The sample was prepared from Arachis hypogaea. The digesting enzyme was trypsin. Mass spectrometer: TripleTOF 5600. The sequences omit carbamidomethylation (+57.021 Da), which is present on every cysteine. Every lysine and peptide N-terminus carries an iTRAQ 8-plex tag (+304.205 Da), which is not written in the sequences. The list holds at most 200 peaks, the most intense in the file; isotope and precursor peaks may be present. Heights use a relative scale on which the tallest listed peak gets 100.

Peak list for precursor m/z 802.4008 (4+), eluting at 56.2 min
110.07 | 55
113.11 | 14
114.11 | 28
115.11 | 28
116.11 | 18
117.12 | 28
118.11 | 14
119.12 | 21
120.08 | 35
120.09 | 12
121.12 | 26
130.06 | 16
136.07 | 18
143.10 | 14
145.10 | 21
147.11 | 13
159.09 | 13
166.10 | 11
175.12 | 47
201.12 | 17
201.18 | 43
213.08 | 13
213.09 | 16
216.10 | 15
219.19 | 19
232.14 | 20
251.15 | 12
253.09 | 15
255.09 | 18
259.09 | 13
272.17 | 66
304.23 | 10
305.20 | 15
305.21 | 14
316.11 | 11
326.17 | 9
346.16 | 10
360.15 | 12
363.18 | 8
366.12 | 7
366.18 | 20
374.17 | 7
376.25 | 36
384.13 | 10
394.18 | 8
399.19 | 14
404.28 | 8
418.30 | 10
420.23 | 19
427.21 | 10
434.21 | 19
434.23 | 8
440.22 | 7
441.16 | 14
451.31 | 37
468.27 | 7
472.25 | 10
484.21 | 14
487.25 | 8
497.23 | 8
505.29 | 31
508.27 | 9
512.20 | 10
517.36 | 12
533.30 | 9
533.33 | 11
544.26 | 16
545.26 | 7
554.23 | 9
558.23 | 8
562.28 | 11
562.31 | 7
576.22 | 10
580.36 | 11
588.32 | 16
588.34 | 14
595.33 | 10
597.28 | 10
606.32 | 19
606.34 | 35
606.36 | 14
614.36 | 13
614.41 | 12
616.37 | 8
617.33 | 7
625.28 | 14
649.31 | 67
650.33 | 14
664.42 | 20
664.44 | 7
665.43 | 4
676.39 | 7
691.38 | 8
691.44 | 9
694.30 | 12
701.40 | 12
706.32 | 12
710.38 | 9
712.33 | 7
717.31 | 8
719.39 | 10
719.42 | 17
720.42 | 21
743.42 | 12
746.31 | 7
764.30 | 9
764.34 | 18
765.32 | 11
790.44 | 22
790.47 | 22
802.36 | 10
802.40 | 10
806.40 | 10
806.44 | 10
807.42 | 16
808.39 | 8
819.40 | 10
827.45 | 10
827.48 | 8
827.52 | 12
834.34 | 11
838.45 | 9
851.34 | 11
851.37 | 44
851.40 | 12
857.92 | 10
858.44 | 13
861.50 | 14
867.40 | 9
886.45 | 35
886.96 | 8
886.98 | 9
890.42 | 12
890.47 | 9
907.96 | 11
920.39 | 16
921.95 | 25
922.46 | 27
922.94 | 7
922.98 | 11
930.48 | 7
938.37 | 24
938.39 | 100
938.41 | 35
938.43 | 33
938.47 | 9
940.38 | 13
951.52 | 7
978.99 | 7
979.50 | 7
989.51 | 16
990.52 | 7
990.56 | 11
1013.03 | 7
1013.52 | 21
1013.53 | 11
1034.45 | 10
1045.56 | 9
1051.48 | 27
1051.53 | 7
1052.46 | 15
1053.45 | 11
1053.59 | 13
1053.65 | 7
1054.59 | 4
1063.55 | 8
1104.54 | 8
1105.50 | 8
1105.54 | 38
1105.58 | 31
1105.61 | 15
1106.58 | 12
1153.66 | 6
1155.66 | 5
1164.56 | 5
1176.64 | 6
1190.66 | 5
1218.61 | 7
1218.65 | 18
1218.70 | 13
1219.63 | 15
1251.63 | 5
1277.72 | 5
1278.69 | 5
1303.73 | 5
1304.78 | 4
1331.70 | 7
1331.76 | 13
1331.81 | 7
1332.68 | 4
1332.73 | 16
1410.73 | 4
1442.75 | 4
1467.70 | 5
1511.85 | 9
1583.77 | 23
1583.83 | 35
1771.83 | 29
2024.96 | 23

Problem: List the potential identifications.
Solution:
- AETIAAEDILHDMGAISIISSDSQAMGR, 0.99

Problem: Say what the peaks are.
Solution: 110.07 is H immonium; 113.11 is reporter ion; 114.11 is reporter ion; 115.11 is reporter ion; 116.11 is reporter ion; 117.12 is reporter ion; 118.11 is reporter ion; 119.12 is reporter ion; 121.12 is reporter ion; 175.12 is y1; 232.14 is y2; 305.21 is intact tag; 316.11 is internal-AED; 346.16 is y3-NH3; 363.18 is y3; 376.25 is b1; 384.13 is internal-HDM; 505.29 is b2; 562.28 is y5; 588.34 is b3-H2O; 606.34 is b3; 649.31 is y6; 701.40 is b4-H2O; 719.42 is b4; 764.34 is y7; 790.47 is b5; 806.40 is y23^3+; 834.34 is y8-NH3; 851.37 is y8; 861.50 is b6; 886.45 is b14^2+; 886.96 is b14^2+ iso1; 920.39 is y9-H2O; 921.95 is b15^2+; 922.46 is b15^2+ iso1; 938.39 is y9; 938.43 is y18^2+; 990.56 is b7; 1013.03 is b17-H2O^2+; 1013.53 is b17-H2O^2+ iso1; 1034.45 is y10-NH3; 1051.48 is y10; 1051.53 is y20^2+; 1105.58 is b8; 1106.58 is b8 iso1; 1164.56 is y11; 1190.66 is a9; 1218.65 is b9; 1331.76 is b10; 1583.83 is b12

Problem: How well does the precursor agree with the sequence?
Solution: Referenced to the computed m/z of 802.4048, the error is -5.0 ppm.

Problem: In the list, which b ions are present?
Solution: b1, b2, b3, b4, b5, b6, b7, b8, b9, b10, b12, b14 and b15.

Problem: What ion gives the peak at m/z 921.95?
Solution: The m/z 921.95 peak is b15^2+, meaning the first 15 residues (AETIAAEDILHDMGA), charge 2+.